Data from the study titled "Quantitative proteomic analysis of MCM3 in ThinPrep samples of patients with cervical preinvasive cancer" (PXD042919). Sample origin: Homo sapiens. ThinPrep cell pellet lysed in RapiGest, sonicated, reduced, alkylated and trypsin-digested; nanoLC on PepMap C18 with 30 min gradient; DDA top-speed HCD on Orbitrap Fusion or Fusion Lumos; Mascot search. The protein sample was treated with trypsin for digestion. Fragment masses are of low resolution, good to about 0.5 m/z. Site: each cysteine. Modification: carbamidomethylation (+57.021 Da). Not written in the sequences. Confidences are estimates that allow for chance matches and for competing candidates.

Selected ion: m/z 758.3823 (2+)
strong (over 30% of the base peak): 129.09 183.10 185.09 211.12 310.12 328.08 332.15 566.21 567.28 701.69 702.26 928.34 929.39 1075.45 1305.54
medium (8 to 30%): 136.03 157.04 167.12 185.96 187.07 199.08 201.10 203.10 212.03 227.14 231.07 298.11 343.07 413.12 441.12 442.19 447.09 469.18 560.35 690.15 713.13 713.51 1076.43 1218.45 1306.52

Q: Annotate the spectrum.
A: 332.15 [y3+]; 469.18 [y4+]; 566.21 [y5+]; 928.34 [y8+]; 1075.45 [y9+]; 1218.45 [y10+]; 1305.54 [y11+]; 702.26 [y12++]; 211.12 [b2+]; 298.11 [b3+]; 441.12 [b4+]; 129.09 [y1-H2O+]; 183.10 [a2+]; 413.12 [a4+]; 560.35 [a5+]; 567.28 [y5+ 13C]; 1076.43 [y9+ 13C]; 1306.52 [y11+ 13C]

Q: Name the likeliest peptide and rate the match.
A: {"LPSE(me)FSQFPHGQK": 0.90}

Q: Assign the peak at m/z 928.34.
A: At m/z 928.34 the ion is y8+, which denotes the last 8 residues (SQFPHGQK), charge 1+.

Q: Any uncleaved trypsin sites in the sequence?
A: There are none.